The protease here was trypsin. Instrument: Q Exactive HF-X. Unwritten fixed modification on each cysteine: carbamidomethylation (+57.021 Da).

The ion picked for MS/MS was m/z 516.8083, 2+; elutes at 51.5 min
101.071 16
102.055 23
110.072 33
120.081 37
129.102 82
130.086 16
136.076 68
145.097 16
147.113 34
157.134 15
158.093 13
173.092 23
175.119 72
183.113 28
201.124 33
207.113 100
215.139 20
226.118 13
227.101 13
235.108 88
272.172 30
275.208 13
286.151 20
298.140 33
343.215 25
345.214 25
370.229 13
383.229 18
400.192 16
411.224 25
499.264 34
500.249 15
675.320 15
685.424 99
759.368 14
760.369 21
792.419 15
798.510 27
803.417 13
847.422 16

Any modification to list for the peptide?
No modifications to list.

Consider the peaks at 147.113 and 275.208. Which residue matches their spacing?
The two peaks differ by 128.095; this matches lysine (K), residue mass 128.095.

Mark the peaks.
102.055 E immonium
129.102 y1-H2O
130.086 y1-NH3
136.076 Y immonium
147.113 y1
207.113 a2
235.108 b2
275.208 y2
298.140 internal PEA
343.215 y6^2
411.224 internal LPEA
685.424 y6
798.510 y7

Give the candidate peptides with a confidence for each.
{"AYLPEAIKK": 0.98}

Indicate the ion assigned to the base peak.
m/z 207.113 is labelled a2, which refers to the first 2 residues (AY), charge 1+, minus CO.